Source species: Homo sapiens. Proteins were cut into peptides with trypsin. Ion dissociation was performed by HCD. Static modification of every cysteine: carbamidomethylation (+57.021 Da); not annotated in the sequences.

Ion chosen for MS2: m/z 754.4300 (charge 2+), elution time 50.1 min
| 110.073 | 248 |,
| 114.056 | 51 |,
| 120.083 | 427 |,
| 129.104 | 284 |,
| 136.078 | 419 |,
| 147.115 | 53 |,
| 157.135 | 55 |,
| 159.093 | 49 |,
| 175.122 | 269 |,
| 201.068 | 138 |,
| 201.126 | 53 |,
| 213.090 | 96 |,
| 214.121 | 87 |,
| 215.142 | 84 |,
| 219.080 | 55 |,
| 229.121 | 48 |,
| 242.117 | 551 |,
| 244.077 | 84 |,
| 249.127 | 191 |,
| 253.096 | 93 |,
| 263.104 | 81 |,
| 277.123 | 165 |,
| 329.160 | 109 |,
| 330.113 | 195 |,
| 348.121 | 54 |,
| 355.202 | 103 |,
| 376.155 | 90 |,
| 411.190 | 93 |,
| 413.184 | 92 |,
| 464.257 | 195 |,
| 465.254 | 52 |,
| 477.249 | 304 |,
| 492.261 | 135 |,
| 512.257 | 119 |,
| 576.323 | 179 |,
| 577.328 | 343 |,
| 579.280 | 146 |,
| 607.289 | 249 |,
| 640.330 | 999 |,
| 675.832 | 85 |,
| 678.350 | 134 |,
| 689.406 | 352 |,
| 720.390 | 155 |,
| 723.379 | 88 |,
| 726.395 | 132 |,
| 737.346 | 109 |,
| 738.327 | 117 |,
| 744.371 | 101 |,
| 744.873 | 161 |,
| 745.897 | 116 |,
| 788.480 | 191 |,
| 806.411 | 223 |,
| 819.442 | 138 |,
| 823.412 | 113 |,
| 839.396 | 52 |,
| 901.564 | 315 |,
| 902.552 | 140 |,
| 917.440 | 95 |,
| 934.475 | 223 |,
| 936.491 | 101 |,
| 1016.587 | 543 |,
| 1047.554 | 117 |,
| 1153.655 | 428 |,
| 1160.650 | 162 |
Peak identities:
1016.587,y10
1153.655,y11
689.406,y7
577.328,y11^2
901.564,y9
477.249,y5
175.122,y1
110.073,imm(H)
788.480,y8
576.323,y6
214.121,int(VGG)
465.254,int(HDIV)
114.056,b1
Likeliest peptide: (ac)-AKIHDIVLVGGSTR
Match confidence: 99%
Chemical formula: C66H114N20O20
Calculated monoisotopic mass: 1506.8518 Da
Cleavages seen: 9 of 13
Observed mass: 1506.845 Da